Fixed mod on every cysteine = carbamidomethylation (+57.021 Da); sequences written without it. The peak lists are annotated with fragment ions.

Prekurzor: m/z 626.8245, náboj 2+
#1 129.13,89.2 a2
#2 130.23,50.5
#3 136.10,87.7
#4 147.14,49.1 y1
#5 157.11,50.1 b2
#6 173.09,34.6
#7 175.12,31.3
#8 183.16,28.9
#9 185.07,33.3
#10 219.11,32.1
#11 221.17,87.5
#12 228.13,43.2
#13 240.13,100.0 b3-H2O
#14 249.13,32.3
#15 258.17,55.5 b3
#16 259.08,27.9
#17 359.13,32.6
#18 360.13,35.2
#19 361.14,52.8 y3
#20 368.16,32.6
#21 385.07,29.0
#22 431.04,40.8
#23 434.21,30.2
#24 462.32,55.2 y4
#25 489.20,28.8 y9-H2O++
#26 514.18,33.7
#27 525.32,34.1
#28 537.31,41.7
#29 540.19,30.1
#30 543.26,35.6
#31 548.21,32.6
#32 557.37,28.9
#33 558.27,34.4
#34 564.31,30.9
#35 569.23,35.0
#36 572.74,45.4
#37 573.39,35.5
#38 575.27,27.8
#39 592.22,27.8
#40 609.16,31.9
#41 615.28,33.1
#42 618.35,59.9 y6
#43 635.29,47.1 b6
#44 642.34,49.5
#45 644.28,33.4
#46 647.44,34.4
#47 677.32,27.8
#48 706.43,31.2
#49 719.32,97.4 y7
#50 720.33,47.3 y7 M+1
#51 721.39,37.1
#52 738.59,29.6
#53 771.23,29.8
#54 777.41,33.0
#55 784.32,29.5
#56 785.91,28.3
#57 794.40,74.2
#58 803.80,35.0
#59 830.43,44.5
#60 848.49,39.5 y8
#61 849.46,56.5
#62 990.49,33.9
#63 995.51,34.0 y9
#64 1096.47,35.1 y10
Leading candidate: GVTFETGVTVDK (99%)
Calculated mass: 1251.6347 Da; Precursor mass error: -0.2 ppm; Cleavages seen: 8 of 11; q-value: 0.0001; Protein's organism: Trichodesmium erythraeum; Observed mass: 1251.634 Da

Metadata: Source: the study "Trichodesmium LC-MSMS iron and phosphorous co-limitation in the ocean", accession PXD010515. The sample derives from Trichodesmium erythraeum IMS101. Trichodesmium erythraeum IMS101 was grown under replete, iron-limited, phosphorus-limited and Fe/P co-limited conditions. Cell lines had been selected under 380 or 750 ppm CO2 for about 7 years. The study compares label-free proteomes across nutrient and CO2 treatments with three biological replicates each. Recorded for this sample: strain: IMS101. The digestion used trypsin. Acquisition instrument: Orbitrap Fusion. The fragment scans are low resolution (about ±0.5 m/z).